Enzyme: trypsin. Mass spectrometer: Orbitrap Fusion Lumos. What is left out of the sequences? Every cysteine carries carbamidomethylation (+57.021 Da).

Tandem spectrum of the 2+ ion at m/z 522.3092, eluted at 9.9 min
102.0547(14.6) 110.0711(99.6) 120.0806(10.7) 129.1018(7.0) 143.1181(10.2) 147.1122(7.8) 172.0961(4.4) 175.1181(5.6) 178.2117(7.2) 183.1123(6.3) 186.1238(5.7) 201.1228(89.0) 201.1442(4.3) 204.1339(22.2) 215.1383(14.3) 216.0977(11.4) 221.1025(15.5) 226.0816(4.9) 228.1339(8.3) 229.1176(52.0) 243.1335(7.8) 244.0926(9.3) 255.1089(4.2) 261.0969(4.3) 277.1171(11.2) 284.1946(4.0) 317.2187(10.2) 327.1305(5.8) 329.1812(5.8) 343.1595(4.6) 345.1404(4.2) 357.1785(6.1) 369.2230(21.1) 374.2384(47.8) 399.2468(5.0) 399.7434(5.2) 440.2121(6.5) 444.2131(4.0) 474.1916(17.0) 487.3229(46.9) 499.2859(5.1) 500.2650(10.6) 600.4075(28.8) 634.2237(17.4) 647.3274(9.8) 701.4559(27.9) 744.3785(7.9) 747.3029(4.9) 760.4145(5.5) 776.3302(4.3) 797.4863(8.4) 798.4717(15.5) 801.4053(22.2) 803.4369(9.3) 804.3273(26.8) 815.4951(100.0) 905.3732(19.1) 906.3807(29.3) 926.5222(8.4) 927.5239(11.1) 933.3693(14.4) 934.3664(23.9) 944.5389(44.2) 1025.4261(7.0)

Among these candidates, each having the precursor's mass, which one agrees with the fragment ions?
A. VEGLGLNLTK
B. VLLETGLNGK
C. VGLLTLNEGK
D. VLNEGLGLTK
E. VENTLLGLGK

E

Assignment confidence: very high, 99%
Annotation: y8 at 815.4951, a2 at 201.1228, b2 at 229.1176, y4 at 374.2384, y5 at 487.3229, y9 at 944.5389, y6 at 600.4075, y7 at 701.4559, y2 at 204.1339, y8-NH3 at 798.4717, imm(E) at 102.0547, internal TL at 215.1383, internal NT at 216.0977, y3 at 317.2187, internal EN at 244.0926, y8-H2O at 797.4863, y9-H2O at 926.5222, internal GLG at 228.1339, y1 at 147.1122, y1-H2O at 129.1018, internal NTL at 329.1812, internal ENT-H2O at 327.1305, y2-H2O at 186.1238, y8-NH3 2+ at 399.7434, y8-H2O 2+ at 399.2468, internal EN-H2O at 226.0816, b3 at 343.1595, internal ENT at 345.1404, b4 at 444.2131, internal LLG at 284.1946